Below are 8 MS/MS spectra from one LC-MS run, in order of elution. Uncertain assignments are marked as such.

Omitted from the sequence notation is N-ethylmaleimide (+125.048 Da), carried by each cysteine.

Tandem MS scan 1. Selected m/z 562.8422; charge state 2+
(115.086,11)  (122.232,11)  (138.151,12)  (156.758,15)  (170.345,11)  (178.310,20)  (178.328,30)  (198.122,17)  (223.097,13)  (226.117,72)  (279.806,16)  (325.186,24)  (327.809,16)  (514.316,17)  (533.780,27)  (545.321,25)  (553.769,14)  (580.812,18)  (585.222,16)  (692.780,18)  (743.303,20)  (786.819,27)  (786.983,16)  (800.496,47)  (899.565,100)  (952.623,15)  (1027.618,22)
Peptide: unknown

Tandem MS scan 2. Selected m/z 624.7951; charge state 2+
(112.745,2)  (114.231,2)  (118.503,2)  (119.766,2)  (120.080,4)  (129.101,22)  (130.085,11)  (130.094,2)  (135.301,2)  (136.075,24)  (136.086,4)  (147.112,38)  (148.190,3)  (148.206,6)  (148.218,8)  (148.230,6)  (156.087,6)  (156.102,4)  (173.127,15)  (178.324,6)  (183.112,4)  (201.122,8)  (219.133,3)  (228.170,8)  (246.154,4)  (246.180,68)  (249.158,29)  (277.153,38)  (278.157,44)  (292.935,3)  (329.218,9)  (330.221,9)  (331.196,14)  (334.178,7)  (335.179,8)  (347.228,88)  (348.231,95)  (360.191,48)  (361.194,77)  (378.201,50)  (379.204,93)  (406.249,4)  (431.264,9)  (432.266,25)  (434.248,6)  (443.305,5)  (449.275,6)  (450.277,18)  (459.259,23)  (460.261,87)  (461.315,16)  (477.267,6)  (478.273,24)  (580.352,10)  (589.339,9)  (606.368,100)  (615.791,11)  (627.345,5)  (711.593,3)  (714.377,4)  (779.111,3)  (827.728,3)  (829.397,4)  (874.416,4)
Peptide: QSGFDSPAQPSK, likely, 70%
Ion assignments:
* 147.112 = y1
* 331.196 = y3
* 459.259 = y4
* 627.345 = y6
* 714.377 = y7
* 829.397 = y8
* 129.101 = y1-H2O
* 130.085 = y1-NH3
* 615.791 = precursor-H2O++
* 120.080 = immonium F

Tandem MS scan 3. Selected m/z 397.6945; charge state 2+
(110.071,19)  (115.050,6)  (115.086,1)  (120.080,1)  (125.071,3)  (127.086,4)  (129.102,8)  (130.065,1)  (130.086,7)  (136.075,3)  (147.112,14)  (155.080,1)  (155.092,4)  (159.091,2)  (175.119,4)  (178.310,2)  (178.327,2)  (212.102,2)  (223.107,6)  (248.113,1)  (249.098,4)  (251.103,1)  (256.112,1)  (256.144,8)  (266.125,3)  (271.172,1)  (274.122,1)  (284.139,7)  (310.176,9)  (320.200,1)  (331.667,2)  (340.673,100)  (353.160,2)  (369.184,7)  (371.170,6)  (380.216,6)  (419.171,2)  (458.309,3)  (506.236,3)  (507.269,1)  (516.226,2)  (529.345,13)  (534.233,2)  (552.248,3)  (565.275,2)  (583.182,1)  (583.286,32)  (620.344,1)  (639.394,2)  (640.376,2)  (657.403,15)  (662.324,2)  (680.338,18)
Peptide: GGPWSYK, likely, 70%
Ion assignments:
* 147.112 = y1
* 310.176 = y2
* 583.286 = y4
* 680.338 = y5
* 340.673 = y5++
* 369.184 = y6++
* 115.050 = b2
* 212.102 = b3
* 129.102 = y1-H2O
* 130.086 = y1-NH3
* 565.275 = y4-H2O
* 662.324 = y5-H2O
* 331.667 = y5-H2O++
* 127.086 = int. GP-CO
* 155.080 = int. GP
* 223.107 = int. SY-CO
* 251.103 = int. SY
* 256.144 = int. PW-CO
* 284.139 = int. PW
* 353.160 = int. PWS-H2O
* 371.170 = int. PWS
* 534.233 = int. PWSY
* 136.075 = immonium Y
* 159.091 = immonium W

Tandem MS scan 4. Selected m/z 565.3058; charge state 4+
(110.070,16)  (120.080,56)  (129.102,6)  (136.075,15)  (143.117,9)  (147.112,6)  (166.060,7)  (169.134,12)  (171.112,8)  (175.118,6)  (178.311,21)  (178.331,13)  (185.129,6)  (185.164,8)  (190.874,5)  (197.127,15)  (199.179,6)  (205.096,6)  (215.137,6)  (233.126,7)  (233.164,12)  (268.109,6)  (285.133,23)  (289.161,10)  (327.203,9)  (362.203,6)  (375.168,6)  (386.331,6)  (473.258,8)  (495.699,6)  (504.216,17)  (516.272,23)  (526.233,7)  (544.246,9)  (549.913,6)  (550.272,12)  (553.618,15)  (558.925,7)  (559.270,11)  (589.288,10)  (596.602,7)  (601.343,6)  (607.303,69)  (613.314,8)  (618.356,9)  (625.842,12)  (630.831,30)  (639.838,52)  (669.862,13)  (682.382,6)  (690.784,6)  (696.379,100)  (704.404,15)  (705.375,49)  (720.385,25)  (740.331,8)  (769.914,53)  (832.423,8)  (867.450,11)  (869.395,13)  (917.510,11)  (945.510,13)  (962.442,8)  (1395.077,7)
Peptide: AGLHAGNRPVASFLFLGSTGTGK, very likely, 90%
Ion assignments:
* 147.112 = y1
* 362.203 = y4
* 607.303 = y7
* 720.385 = y8
* 867.450 = y9
* 639.838 = b13++
* 696.379 = b14++
* 769.914 = b15++
* 129.102 = y1-H2O
* 589.288 = y7-H2O
* 630.831 = b13-H2O++
* 143.117 = int. GL-CO
* 169.134 = int. PV-CO
* 171.112 = int. GL
* 197.127 = int. PV
* 110.070 = immonium H
* 120.080 = immonium F

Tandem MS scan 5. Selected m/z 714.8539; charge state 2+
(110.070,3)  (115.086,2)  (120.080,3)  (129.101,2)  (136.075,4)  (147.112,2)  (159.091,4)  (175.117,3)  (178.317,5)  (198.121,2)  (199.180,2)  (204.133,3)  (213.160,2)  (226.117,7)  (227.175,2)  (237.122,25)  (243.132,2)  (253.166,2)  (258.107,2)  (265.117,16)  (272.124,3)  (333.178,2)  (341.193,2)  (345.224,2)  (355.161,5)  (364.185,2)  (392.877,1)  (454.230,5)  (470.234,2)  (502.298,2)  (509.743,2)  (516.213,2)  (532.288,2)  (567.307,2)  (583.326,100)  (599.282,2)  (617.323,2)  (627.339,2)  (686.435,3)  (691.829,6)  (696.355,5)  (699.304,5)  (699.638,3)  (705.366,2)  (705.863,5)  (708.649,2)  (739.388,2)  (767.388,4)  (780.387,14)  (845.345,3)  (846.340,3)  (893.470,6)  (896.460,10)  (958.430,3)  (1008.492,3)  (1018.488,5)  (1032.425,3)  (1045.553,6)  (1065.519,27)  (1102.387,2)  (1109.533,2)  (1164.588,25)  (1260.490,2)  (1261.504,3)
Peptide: no confident match

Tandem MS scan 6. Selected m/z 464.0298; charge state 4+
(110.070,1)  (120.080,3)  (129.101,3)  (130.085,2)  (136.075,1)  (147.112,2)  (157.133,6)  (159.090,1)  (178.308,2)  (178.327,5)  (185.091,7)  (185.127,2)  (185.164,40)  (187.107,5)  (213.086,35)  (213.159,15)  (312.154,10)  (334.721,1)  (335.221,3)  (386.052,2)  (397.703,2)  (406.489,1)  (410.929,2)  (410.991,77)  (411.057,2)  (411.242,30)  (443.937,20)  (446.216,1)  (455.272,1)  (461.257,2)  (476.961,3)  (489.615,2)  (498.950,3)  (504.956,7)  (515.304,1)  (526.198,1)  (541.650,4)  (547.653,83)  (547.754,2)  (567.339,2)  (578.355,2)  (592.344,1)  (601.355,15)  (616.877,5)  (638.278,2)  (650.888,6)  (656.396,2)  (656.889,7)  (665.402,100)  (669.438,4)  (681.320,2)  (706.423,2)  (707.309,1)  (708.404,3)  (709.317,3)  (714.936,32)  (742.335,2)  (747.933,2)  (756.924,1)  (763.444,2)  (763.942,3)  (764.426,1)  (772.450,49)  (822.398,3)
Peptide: LVPDVPVFREALRTIK, very likely, 90%
Ion assignments:
* 147.112 = y1
* 567.339 = y9++
* 616.877 = y10++
* 665.402 = y11++
* 443.937 = y11+++
* 714.936 = y12++
* 476.961 = y12+++
* 772.450 = y13++
* 515.304 = y13+++
* 547.653 = y14+++
* 410.991 = y14++++
* 213.159 = b2
* 129.101 = y1-H2O
* 130.085 = y1-NH3
* 656.396 = y11-H2O++
* 656.889 = y11-NH3++
* 706.423 = y12-NH3++
* 763.444 = y13-H2O++
* 763.942 = y13-NH3++
* 185.164 = a2
* 157.133 = int. AL-CO
* 185.091 = int. PD-CO
* 185.127 = int. AL
* 213.086 = int. PD
* 312.154 = int. VPD
* 120.080 = immonium F
* 411.242 = y14++++ isotope

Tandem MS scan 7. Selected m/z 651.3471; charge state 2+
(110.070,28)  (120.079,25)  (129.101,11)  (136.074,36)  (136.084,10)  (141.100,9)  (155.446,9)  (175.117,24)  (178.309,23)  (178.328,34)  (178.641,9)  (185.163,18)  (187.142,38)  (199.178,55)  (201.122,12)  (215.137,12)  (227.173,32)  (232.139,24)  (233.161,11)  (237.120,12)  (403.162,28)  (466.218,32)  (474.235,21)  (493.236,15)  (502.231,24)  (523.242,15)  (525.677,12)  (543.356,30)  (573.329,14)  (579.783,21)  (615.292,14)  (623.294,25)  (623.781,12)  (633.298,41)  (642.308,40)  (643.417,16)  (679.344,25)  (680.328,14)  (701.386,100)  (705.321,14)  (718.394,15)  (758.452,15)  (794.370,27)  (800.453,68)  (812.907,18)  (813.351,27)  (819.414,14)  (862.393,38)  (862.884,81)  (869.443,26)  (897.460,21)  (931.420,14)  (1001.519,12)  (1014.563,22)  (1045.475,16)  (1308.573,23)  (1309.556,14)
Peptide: VGMDVVGAIIDGR, toss-up, 45% / VGMDVVGAILDGR, toss-up, 45%
Leucine and isoleucine cannot be told apart here.
Ion assignments (best match):
* 175.117 = y1
* 232.139 = y2
* 573.329 = y5
* 701.386 = y7
* 800.453 = y8
* 1014.563 = y10
* 403.162 = b4
* 502.231 = b5
* 129.101 = a2
* 474.235 = a5

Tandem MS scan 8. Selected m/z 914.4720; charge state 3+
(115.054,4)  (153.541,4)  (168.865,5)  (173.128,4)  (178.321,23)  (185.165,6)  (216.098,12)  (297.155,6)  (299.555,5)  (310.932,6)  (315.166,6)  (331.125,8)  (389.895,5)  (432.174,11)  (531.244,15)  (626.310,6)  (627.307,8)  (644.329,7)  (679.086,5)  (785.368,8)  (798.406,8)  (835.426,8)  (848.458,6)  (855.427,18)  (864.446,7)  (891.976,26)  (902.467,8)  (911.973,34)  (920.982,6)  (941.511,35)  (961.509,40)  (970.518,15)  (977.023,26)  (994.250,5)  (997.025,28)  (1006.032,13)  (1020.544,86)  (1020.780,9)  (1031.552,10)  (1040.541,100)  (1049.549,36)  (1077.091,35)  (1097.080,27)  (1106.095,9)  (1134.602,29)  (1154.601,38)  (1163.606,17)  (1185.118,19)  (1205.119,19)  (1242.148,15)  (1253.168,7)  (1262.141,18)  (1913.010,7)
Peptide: none found

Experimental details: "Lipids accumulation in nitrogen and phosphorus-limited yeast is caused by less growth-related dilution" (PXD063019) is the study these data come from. Organisms in this study: Yarrowia lipolytica and Rhodotorula toruloides. The sample: strain: IFO0880; material: cells; method: label-free data-dependent acquisition, Orbitrap Fusion Lumos. The proteins were cleaved with trypsin. Fragmented by HCD.